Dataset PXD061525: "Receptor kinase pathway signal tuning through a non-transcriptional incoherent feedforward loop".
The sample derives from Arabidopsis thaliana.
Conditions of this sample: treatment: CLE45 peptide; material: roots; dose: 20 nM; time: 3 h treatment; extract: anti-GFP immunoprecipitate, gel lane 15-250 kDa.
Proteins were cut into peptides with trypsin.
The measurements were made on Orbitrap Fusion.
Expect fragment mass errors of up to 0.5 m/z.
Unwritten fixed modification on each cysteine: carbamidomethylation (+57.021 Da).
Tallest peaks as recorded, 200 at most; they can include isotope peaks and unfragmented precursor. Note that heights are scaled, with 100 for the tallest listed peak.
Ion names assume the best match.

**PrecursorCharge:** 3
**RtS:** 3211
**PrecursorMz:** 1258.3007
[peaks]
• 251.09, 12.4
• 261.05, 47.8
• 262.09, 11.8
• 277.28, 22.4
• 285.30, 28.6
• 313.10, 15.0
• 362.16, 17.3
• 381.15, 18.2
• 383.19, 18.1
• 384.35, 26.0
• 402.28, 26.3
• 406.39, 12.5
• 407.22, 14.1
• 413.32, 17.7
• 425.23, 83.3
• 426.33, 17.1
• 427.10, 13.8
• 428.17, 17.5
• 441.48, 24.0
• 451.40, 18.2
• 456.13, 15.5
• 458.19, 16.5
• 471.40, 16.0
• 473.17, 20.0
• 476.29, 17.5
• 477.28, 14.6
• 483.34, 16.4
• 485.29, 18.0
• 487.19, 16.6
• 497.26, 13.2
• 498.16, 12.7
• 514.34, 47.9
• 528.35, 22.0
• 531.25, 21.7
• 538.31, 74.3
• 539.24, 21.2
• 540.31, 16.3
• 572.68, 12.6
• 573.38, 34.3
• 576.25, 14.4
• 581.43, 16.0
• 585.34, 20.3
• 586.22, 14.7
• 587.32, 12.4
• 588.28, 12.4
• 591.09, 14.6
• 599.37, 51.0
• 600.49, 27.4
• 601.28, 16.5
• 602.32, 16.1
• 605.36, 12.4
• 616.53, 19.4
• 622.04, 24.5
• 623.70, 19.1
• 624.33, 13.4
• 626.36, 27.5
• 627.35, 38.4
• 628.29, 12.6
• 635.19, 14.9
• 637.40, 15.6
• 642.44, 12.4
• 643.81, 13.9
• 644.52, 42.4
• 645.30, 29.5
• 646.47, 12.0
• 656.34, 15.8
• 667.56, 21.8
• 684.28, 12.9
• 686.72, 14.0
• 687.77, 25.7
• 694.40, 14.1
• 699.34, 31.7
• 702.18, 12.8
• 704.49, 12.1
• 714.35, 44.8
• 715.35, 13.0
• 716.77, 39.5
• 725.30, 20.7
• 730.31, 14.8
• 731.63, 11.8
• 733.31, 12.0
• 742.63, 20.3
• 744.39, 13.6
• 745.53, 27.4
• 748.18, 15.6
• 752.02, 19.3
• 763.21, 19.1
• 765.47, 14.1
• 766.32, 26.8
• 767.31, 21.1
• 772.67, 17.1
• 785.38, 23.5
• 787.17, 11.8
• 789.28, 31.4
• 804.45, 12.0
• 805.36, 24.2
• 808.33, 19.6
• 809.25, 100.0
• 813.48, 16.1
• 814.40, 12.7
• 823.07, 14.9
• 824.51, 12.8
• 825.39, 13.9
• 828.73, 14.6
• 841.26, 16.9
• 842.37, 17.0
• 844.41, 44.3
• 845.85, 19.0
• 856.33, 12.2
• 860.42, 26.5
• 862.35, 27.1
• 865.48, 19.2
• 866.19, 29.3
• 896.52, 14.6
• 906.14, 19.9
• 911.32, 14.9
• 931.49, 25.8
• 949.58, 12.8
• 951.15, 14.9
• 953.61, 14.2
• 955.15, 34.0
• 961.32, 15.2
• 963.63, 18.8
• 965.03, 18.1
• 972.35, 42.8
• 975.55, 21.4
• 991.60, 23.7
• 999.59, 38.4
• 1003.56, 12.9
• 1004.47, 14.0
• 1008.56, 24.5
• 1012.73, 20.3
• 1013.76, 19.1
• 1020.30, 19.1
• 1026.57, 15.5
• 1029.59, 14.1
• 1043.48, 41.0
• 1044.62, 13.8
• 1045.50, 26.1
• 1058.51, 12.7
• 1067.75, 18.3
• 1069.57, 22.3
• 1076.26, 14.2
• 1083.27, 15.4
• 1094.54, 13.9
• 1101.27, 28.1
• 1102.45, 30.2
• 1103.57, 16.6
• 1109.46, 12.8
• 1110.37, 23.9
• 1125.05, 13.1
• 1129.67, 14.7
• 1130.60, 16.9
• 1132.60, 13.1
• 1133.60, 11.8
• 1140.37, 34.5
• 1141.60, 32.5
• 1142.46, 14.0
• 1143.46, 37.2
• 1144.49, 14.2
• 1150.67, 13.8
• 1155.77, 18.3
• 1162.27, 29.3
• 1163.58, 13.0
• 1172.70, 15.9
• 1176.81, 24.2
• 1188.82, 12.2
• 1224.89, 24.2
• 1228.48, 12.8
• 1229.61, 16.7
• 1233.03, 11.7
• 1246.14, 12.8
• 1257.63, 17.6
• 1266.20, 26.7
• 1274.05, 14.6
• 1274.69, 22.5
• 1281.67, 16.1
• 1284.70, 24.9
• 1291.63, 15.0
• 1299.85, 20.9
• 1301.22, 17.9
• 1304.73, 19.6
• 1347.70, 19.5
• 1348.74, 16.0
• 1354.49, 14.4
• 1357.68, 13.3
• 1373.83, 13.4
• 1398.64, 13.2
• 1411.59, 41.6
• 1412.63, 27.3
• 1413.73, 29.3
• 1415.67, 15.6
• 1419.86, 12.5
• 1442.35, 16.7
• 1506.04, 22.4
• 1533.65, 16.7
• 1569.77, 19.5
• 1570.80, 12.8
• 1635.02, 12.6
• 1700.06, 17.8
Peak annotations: y3 +YDK 425.23, y4 +I 538.31, y5 +V 637.40, y6 +E 766.32, y7 +V 865.48, y12 1411.59, y14 +SA 1569.77, b2 +LF 261.05, b5 +VGN 531.25, b6 +L 644.52, b20++ 1102.45, b5-NH3 514.34, b6-NH3 627.35, y3 isotope 426.33, y4 isotope 539.24, b6-NH3 isotope 628.29, y12 isotope 1412.63, y14 isotope 1570.80
Peptide: LFVGNLPFNVDSAQLAQLFESAGNVEM[Oxidation]VEVIYDK (0.90)
Modifications: oxidation on M27
Formula: C171H262N40O54S
Mass error: +2.6 ppm
Matched intensity: 14%
Bond coverage: 10 of 33
Measured neutral mass: 3771.880 Da